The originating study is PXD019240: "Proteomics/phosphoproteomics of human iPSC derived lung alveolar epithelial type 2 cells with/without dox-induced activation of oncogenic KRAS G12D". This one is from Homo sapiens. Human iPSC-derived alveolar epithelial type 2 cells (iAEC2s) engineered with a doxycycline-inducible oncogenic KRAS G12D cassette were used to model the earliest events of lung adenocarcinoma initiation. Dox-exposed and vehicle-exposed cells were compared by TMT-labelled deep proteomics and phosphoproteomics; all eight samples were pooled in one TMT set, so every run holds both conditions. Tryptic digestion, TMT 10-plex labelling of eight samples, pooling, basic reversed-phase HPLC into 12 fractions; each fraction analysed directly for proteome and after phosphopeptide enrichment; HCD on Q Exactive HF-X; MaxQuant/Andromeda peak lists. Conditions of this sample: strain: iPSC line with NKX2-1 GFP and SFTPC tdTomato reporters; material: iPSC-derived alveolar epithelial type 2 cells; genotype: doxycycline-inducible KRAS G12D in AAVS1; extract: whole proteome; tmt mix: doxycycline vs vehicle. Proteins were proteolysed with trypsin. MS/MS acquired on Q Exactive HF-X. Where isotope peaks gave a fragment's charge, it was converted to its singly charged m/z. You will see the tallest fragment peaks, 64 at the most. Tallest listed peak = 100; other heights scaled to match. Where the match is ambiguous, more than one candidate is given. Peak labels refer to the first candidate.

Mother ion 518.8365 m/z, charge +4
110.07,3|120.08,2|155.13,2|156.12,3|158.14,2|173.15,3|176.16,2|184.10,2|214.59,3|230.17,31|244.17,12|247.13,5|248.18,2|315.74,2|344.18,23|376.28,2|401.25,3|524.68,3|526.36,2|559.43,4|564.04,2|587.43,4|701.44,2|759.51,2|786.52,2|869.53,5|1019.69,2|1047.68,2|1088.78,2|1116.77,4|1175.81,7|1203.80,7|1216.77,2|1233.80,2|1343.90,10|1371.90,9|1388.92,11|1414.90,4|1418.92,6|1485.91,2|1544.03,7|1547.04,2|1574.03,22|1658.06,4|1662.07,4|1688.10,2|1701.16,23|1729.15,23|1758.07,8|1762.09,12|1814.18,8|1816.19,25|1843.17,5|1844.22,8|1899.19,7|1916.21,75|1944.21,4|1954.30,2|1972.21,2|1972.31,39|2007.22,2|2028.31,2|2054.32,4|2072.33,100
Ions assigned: y1 +K(tmt) (376.28) | y3 +K(succ)P (701.44) | y5 +PA (869.53) | y9 (1485.91) | b1 +(tmt)-K(tmt) (587.43) | b3 +AT (759.51) | b4 +K(tmt) (1116.77) | b5 +S (1203.80) | b7 +PA (1371.90) | a1 (559.43) | a4 (1088.78) | a5 (1175.81) | a7 (1343.90) | p (2072.33) | whole tag (230.17)
Rank 1: (tmt)-K(tmt)ATK(tmt)SPAK(succ)PK(tmt) (prob. 40%)